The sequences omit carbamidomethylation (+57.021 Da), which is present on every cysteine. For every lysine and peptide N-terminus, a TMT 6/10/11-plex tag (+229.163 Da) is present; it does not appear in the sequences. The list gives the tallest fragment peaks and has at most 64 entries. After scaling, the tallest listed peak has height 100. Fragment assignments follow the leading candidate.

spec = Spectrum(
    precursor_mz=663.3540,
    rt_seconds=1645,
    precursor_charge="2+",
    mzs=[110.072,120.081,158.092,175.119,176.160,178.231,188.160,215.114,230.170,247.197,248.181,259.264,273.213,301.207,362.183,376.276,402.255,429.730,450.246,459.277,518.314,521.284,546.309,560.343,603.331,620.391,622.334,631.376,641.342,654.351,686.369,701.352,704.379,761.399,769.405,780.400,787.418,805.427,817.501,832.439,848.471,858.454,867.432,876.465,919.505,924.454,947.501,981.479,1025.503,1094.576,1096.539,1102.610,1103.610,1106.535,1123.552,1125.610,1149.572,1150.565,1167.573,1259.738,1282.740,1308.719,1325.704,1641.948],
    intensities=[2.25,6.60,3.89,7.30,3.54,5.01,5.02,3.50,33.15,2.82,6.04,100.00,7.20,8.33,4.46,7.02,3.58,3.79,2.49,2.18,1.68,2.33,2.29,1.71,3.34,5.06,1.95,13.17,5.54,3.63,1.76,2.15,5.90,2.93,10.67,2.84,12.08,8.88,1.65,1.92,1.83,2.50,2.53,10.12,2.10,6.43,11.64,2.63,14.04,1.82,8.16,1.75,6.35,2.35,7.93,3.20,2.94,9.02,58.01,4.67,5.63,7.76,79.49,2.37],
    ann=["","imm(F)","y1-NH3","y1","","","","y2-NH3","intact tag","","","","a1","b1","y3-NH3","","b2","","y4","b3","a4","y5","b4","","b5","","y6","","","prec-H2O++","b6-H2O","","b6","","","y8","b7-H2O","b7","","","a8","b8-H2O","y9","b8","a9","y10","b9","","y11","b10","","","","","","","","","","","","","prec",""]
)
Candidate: ATGSGTTAAFGR (prob. 99%)
Elemental formula: C53[13C]4H93N16[15N]O19; Theoretical neutral mass: 1324.6938 Da; Intensity explained: 46%; Protein match: Putative niacin/nicotinamide transporter NiaP (niaP, O34691); Residues: 338-349; Neutral mass: 1324.693 Da

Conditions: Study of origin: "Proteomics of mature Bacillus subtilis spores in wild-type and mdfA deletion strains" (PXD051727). This sample is of Bacillus subtilis PY79 origin. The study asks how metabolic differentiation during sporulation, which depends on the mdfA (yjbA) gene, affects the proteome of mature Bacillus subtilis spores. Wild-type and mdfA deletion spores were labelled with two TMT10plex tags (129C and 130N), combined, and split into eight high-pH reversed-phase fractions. The sample: strain: PY79; material: mature spores; extract: high pH reversed-phase peptide fraction; fraction: 5. Digestion was done with trypsin. Note that the instrument was Orbitrap Fusion.